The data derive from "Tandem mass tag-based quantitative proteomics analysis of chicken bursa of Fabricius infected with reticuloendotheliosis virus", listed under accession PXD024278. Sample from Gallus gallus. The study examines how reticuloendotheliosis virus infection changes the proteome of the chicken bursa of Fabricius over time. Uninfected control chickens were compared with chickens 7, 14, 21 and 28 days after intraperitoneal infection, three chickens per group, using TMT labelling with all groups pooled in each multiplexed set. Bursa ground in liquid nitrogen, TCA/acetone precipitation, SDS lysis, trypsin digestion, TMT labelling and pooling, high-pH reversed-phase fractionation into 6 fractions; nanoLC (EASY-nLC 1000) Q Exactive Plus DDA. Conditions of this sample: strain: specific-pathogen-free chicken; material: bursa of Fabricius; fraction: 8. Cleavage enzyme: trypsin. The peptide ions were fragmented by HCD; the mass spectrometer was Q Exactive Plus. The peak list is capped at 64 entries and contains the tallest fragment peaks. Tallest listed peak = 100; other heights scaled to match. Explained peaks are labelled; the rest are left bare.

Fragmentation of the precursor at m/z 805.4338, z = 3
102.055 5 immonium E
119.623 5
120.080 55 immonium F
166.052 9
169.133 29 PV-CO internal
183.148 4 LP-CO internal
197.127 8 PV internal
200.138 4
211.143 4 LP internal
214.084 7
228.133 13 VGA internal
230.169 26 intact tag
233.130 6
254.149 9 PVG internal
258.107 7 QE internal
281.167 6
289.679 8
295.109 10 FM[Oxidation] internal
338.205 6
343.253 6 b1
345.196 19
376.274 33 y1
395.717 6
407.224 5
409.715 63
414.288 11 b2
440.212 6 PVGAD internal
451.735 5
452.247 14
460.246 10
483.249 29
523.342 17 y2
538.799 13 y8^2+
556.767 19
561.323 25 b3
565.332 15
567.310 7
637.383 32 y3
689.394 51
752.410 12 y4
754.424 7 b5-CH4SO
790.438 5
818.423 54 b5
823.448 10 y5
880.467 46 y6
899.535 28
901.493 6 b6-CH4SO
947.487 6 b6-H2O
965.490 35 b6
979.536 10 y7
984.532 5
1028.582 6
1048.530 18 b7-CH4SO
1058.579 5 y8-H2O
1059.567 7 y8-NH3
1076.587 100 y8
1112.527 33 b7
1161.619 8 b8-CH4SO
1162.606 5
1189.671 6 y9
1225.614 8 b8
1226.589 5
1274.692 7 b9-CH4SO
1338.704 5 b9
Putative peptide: [TMT6plex]-LAM[Oxidation]QEFM[Oxidation]ILPVGADNFK[TMT6plex] - firm, 99%
Chemical formula: C104[13C]8H178N22[15N]2O30S2 | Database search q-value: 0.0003 | Measured neutral mass: 2413.280 Da | Order not fixed by the main ion series: Q4-E5